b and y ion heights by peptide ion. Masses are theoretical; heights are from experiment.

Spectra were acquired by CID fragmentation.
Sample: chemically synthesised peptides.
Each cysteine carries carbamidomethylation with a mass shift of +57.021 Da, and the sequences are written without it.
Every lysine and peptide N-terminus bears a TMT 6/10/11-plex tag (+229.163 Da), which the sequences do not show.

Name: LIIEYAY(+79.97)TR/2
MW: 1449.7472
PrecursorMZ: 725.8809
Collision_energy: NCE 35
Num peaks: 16
276.167 3 y2
343.254 76 b1
377.152 4 y5^2+
456.338 81 b2
519.196 14 y3
569.422 55 b3
590.233 22 y4
698.465 87 b4
753.297 85 y5
861.528 38 b5
882.339 19 y6
932.565 38 b6
995.423 100 y7
1108.507 84 y8
1175.595 16 b7
1276.643 15 b8

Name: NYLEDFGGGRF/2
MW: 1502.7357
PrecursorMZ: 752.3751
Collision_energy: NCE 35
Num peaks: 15
344.213 8 b1
493.252 12 y5
507.276 11 b2
620.361 12 b3
640.320 98 y6
669.836 13 b10^2+
755.347 1 y7
864.430 100 b5
884.390 5 y8
997.474 7 y9
1011.498 6 b6
1068.520 4 b7
1125.541 3 b8
1160.537 6 y10
1182.563 3 b9

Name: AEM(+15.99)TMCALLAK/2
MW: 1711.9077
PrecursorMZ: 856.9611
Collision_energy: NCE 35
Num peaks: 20
301.207 18 b1
376.276 78 y1
430.250 57 b2
447.313 100 y2
560.397 76 y3
577.285 12 b3
673.481 47 y4
678.333 13 b4
744.518 43 y5
809.373 19 b5
904.549 61 y6
969.404 16 b6
1035.589 52 y7
1040.441 28 b7
1136.637 43 y8
1153.525 46 b8
1266.609 48 b9
1283.672 17 y9
1337.646 37 b10
1412.715 12 y10

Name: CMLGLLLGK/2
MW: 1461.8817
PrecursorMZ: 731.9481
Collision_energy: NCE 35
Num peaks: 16
376.276 20 y1
390.201 41 b1
433.297 100 y2
521.241 56 b2
546.381 87 y3
634.325 72 b3
659.465 75 y4
691.347 48 b4
772.549 21 y5
804.431 83 b5
829.571 100 y6
917.515 85 b6
942.655 49 y7
1030.599 61 b7
1073.695 42 y8
1087.620 12 b8

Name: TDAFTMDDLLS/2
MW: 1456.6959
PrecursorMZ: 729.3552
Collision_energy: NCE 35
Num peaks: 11
517.282 12 b3
562.272 12 y5
664.350 75 b4
693.312 37 y6
765.398 25 b5
794.360 25 y7
896.439 25 b6
1011.465 12 b7
1126.492 100 b8
1127.493 37 y10
1239.576 100 b9

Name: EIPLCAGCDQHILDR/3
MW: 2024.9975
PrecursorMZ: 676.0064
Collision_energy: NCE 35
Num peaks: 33
290.146 10 y2
327.190 5 y5^2+
359.213 17 b1
391.219 2 y6^2+
403.230 37 y3
448.733 5 y7^2+
472.297 68 b2
516.314 39 y4
528.748 100 y8^2+
557.259 12 y9^2+
569.350 7 b3
592.777 24 y10^2+
653.373 34 y5
682.434 34 b4
729.335 5 y12^2+
755.853 46 b11^2+
777.861 15 y13^2+
781.432 17 y6
812.395 37 b12^2+
834.403 5 y14^2+
842.464 22 b5
868.937 22 b13^2+
896.458 20 y7
913.501 20 b6
926.450 51 b14^2+
970.523 15 b7
1056.489 10 y8
1113.511 24 y9
1130.554 2 b8
1184.548 17 y10
1245.581 15 b9
1344.578 2 y11
1373.639 7 b10

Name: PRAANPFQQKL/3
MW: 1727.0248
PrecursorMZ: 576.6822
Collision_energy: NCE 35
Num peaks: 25
242.166 2 b2^2+
245.184 4 y2^2+
313.203 6 b4^2+
370.224 24 b5^2+
373.242 6 y4^2+
418.751 100 b6^2+
446.776 6 y5^2+
483.324 6 b2
489.360 47 y2
492.285 69 b7^2+
495.303 31 y6^2+
552.324 6 y7^2+
556.314 84 b8^2+
617.418 57 y3
620.343 47 b9^2+
625.398 6 b4
701.412 2 y10^2+
739.441 53 b5
745.477 82 y4
798.972 4 b10^2+
836.494 2 b6
892.545 8 y5
983.562 14 b7
989.598 10 y6
1111.621 4 b8

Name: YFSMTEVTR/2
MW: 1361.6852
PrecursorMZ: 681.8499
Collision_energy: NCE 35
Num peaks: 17
276.167 4 y2
375.235 40 y3
393.234 40 b1
412.203 1 y7^2+
485.737 12 y8^2+
504.278 5 y4
540.302 27 b2
605.325 11 y5
627.334 25 b3
736.366 14 y6
758.374 27 b4
823.398 43 y7
859.422 24 b5
970.466 94 y8
988.465 100 b6
1087.533 39 b7
1188.581 26 b8

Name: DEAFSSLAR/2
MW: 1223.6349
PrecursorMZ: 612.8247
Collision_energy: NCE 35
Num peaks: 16
175.119 11 y1
246.156 4 y2
345.197 70 b1
359.240 7 y3
446.272 36 y4
474.240 67 b2
533.304 21 y5
545.277 63 b3
680.373 31 y6
692.345 46 b4
751.410 100 y7
779.377 29 b5
866.409 70 b6
880.452 93 y8
979.493 57 b7
1050.531 90 b8

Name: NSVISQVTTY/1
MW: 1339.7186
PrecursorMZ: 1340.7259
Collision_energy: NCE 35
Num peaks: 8
431.245 8 b2
530.314 21 b3
643.398 39 b4
730.430 15 b5
858.488 65 b6
957.557 100 b7
1058.604 49 b8
1159.652 54 b9